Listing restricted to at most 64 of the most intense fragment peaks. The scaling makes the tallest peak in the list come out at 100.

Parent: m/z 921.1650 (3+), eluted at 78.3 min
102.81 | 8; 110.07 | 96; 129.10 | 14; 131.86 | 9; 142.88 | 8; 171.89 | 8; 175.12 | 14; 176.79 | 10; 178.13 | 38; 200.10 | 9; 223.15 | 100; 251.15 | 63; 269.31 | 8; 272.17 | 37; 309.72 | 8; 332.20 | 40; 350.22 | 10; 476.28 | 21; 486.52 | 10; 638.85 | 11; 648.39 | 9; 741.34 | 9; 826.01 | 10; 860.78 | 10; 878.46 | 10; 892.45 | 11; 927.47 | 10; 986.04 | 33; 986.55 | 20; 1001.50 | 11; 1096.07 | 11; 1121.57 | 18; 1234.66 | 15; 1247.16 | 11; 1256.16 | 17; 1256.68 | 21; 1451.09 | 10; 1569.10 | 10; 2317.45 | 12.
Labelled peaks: 110.07 [imm(H)]; 175.12 [y1+]; 200.10 [internal AQ]; 223.15 [a2+]; 251.15 [b2+]; 332.20 [b3-H2O+]; 350.22 [b3+]; 476.28 [y4+]; 892.45 [y8+]; 1121.57 [y11+]; 1234.66 [y12+]; 1247.16 [y24-H2O++]; 1256.16 [y24++]
Assignment: HIVAQVIDDIKGHTLASASTLDTSIR - 90%
Elemental formula: C119H201N35O40; Monoisotopic mass: 2760.4770 Da; Precursor mass error: -1.4 ppm; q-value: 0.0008; Protein's organism: Streptomyces coelicolor; Precursor neutral mass: 2760.473 Da; Residues the ladder does not order: H1-I2, A4-T14, A16-A18, S19-D22, T23-I25

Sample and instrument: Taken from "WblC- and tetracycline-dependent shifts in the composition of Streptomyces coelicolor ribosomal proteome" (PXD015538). Biological source: Streptomyces coelicolor A3(2). Sample conditions: strain: A3(2); material: 70S ribosome fraction; genotype: wild type; treatment: untreated. The peptides result from digestion with trypsin. Acquired on Q Exactive with HCD.